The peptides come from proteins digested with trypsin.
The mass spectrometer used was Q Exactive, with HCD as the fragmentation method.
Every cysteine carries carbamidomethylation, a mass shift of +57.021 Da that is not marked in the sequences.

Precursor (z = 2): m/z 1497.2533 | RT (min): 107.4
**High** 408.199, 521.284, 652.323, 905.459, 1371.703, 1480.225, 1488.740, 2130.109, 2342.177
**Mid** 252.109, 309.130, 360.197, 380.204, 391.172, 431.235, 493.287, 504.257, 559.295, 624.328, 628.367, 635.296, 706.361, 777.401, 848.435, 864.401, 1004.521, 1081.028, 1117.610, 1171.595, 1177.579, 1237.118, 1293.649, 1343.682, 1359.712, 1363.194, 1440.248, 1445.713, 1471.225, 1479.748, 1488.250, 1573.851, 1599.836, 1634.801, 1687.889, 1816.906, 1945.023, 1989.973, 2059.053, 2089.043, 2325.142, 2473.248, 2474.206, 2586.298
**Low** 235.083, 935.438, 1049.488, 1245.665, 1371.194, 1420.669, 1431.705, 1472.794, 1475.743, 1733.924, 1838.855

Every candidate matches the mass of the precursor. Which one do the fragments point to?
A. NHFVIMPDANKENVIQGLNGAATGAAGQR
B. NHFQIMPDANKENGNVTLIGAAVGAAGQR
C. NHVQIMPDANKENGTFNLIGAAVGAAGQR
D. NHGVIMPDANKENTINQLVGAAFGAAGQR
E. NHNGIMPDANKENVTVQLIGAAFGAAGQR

Answer: D
Per candidate, the matched b and y ions number 6 for A, 7 for B, 8 for C, 39 for D and 11 for E.

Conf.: 0.99
Interpreted peaks:
235.083	b2-17
252.109	b2
309.130	b3
360.197	y3
380.204	a4
391.172	b4-17
408.199	b4
431.235	y4
493.287	a5
504.257	b5-17
521.284	b5
559.295	y6
624.328	a6
635.296	b6-17
652.323	b6
706.361	y7
777.401	y8
848.435	y9
864.401	b8
905.459	y10
935.438	b9
1004.521	y11
1049.488	b10
1117.610	y12
1171.595	y23(2+)
1177.579	b11
1237.118	y24(2+)
1245.665	y13
1293.649	y25(2+)
1359.712	y14
1363.194	y27-17(2+)
1371.703	y27(2+)
1420.669	b13
1431.705	y28-17(2+)
1440.248	y28(2+)
1472.794	y15
1488.250	parent-18(2+)
1488.740	parent-17(2+)
1573.851	y16
1634.801	b15
1687.889	y17
1816.906	y18
1945.023	y19
1989.973	b18
2059.053	y20
2089.043	b19
2130.109	y21
2325.142	y23-17
2342.177	y23
2473.248	y24
2474.206	b24-18
2586.298	y25